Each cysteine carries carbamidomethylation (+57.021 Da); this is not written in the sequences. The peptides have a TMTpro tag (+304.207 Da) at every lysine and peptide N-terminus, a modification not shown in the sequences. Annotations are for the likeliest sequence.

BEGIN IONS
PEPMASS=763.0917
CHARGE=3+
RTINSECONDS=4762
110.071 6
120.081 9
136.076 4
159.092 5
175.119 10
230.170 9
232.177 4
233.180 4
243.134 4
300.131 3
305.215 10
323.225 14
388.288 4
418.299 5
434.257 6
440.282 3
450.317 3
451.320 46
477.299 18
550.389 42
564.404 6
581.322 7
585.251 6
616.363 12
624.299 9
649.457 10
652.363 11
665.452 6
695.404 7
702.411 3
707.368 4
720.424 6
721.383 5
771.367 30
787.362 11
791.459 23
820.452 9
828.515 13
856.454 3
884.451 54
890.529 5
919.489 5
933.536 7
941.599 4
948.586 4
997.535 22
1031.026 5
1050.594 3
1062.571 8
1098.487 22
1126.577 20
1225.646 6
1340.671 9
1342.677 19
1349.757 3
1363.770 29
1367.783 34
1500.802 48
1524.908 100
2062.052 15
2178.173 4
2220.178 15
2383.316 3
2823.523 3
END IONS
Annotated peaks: 120.081 is imm F | 300.131 is internal-NGQ | 305.215 is cleaved tag | 451.320 is y1 | 550.389 is y2 | 624.299 is b3 | 649.457 is y3 | 702.411 is y10²⁺ | 707.368 is b4-CH4SO | 771.367 is b4 | 820.452 is b5-CH4SO | 856.454 is a5 | 884.451 is b5 | 933.536 is b6-CH4SO | 948.586 is y6 | 997.535 is b6 | 1126.577 is b7 | 1225.646 is b8
Match: M[Oxidation]GDFLIEVNGQNVVK
Probability correct: 99%
Alternatives: none in contention
PTMs: oxidation on M1
Calculated mass: 2286.2539 Da
Mass error: -0.3 ppm
Share of listed intensity explained: 35%
Protein's organism: Rattus norvegicus
Observed mass: 2286.253 Da
Order not shown by the fragments: M1-D3, G10-N12

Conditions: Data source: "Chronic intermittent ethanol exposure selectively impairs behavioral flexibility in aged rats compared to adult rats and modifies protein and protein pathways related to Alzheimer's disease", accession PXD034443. Sample species: Rattus norvegicus. Recorded for this sample: material: hippocampus; time: aged (70 weeks old at start); tmt mix: ethanol gavage and water gavage rats; fraction: 2. The digest was prepared with trypsin. Source instrument: Q Exactive HF.